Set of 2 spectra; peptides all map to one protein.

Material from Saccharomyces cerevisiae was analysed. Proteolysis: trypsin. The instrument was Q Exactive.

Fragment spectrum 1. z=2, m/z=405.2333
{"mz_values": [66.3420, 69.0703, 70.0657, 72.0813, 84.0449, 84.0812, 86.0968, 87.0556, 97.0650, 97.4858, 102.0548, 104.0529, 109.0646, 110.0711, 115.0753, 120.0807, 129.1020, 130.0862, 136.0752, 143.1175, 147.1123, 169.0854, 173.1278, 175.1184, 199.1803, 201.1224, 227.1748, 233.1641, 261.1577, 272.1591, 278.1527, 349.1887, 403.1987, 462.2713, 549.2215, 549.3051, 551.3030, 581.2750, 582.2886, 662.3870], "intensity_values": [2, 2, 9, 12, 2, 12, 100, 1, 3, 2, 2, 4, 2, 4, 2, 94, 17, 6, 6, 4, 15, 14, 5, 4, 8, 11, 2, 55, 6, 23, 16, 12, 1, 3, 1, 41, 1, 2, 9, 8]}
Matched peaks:
147.1123: y1
278.1527: y2
349.1887: y3
462.2713: y4
549.3051: y5
662.3870: y6
261.1577: b2
129.1020: y1-H2O
130.0862: y1-NH3
233.1641: a2
173.1278: int IS-CO
201.1224: int IS
272.1591: int SLA
403.1987: int SLAM
84.0812: immonium K-NH3
86.0968: immonium L/I
104.0529: immonium M
120.0807: immonium F
Candidates:
* FISLAMK (confidence 99%)

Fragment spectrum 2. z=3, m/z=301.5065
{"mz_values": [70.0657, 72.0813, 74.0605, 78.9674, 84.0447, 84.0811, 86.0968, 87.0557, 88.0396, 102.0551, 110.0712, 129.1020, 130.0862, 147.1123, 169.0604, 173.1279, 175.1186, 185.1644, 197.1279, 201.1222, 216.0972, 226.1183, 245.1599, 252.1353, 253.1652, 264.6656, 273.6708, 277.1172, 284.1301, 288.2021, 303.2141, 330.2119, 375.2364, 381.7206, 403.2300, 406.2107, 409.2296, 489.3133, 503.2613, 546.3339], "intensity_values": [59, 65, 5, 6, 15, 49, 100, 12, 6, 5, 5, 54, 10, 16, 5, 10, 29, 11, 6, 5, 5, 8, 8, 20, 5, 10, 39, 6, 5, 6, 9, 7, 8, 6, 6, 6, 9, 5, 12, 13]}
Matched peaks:
175.1186: y1
303.2141: y2
489.3133: y4
245.1599: y4^2
546.3339: y5
273.6708: y5^2
330.2119: y6^2
264.6656: y5-H2O^2
87.0557: a1
216.0972: a2
72.0813: immonium V
84.0447: immonium E-H2O
84.0811: immonium K-NH3
86.0968: immonium L/I
102.0551: immonium E
Candidates:
* NELGSVKR (confidence 99%)

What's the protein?
DNA primase small subunit (PRI1, P10363).

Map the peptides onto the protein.
FISLAMK (136-142), NELGSVKR (389-396).

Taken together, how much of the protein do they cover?
Of 409 residues, they cover 15 (4%).